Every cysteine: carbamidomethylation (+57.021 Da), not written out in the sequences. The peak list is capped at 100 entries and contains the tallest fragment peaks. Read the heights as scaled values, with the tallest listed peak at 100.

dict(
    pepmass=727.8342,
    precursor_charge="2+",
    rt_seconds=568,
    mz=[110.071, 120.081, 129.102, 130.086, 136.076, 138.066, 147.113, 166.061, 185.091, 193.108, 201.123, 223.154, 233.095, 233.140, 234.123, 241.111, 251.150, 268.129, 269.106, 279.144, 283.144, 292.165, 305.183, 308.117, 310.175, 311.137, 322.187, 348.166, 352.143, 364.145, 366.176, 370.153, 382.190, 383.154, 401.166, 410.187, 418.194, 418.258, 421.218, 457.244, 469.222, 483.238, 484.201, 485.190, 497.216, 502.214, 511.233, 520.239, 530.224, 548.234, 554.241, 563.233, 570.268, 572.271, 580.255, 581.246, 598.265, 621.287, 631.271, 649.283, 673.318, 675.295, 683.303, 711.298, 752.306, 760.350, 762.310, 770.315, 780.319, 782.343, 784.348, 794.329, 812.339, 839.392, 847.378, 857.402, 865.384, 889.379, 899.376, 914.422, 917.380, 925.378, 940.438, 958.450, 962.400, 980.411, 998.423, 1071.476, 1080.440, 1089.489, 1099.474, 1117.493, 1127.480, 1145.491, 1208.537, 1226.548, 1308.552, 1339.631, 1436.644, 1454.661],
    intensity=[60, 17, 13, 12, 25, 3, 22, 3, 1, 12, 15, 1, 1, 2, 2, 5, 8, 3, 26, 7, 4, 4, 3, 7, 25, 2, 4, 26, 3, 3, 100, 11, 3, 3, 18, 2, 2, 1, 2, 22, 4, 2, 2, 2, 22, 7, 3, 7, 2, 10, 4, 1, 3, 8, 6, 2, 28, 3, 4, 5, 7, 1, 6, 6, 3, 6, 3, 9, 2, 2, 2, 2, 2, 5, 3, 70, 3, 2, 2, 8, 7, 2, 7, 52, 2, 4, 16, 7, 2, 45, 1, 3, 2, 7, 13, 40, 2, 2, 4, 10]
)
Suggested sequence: DIHMTPSTDFYK - high
Modifications: none; Error: -0.6 ppm; Share of listed intensity explained: 83%; Backbone bonds with an ion: 11 of 11; Residues the ladder does not order: none
Peaks accounted for: H immonium 110.071 | F immonium 120.081 | y1-H2O 129.102 | y1-NH3 130.086 | Y immonium 136.076 | y1 147.113 | internal-PS 185.091 | a2 201.123 | internal-IH-CO 223.154 | internal-MT 233.095 | internal-HM-CO 241.111 | internal-IH 251.150 | internal-HM 269.106 | internal-FY-CO 283.144 | y2-H2O 292.165 | y2 310.175 | internal-FY 311.137 | b6^2+ 348.166 | internal-HMT-H2O 352.143 | b3 366.176 | internal-HMT 370.153 | internal-IHM 382.190 | internal-PSTD 401.166 | y3 457.244 | a4 469.222 | internal-IHMT 483.238 | b4 497.216 | internal-PSTDF 548.234 | a5 570.268 | y4 572.271 | b5-H2O 580.255 | b5 598.265 | y5 673.318 | internal-PSTDFY 711.298 | y6 760.350 | b7 782.343 | y7-H2O 839.392 | y7 857.402 | b8-H2O 865.384 | y8-H2O 940.438 | y8 958.450 | b9-H2O 980.411 | b9 998.423 | y9-H2O 1071.476 | y9 1089.489 | a10 1117.493 | b10-H2O 1127.480 | b10 1145.491 | y10-H2O 1208.537 | y10 1226.548 | b11 1308.552 | y11 1339.631 | p 1454.661

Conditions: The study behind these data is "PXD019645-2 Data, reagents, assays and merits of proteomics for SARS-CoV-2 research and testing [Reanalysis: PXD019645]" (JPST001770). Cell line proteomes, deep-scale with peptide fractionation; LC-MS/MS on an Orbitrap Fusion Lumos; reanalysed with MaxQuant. Peptides were generated by digestion with trypsin. The instrument was Orbitrap Fusion Lumos.